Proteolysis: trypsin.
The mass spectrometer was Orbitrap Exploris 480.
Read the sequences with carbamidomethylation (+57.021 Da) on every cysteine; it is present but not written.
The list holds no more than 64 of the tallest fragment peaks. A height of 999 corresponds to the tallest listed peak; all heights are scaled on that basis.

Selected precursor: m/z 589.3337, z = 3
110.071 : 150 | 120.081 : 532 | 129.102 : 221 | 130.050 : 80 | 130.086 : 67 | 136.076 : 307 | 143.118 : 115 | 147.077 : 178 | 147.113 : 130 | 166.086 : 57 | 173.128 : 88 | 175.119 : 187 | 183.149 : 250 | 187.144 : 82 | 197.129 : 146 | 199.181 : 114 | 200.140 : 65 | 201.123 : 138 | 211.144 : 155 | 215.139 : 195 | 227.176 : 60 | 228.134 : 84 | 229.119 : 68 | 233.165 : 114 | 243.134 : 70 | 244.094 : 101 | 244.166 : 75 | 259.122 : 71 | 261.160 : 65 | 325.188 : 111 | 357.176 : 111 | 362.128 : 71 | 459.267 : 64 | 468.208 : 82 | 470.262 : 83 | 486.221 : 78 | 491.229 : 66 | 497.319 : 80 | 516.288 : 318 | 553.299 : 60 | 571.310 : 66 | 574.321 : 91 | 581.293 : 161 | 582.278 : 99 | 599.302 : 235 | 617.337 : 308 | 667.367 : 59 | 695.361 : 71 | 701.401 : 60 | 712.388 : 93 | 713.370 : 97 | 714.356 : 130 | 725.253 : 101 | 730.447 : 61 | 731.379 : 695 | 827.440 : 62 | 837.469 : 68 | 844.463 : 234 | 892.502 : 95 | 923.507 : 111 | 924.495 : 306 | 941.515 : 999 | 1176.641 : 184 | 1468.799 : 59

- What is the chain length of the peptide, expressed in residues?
  Residue count: 16.

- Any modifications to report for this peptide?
  The answer is no.

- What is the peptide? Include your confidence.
  EIENLLIPLNTGGQVR (firm, 99%)

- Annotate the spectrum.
  y1 at 175.119; y4 at 459.267; y5 at 516.288; y6 at 617.337; y7 at 731.379; y8 at 844.463; y9 at 941.515; b2 at 243.134; b4 at 486.221; b5 at 599.302; b6 at 712.388; y7-H2O at 713.370; y7-NH3 at 714.356; y8-NH3 at 827.440; y9-H2O at 923.507; y9-NH3 at 924.495; b4-H2O at 468.208; b5-H2O at 581.293; b5-NH3 at 582.278; b6-NH3 at 695.361; a2 at 215.139; a5 at 571.310; internal-IP-CO at 183.149; internal-LL-CO at 199.181; internal-NL-CO at 200.140; internal-IP at 211.144; internal-LL at 227.176; internal-NL at 228.134; internal-EN at 244.094; internal-PLN at 325.188; internal-IEN at 357.176; internal-IENL at 470.262

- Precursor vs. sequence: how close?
  The mass error is +3.3 ppm, as the calculated m/z is 589.3317.

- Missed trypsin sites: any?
  Missed cleavages: none.

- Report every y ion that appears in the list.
  y1, y4, y5, y6, y7, y8 and y9.

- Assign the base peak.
  m/z 941.515 = y9; the last 9 residues (PLNTGGQVR), charge 1+.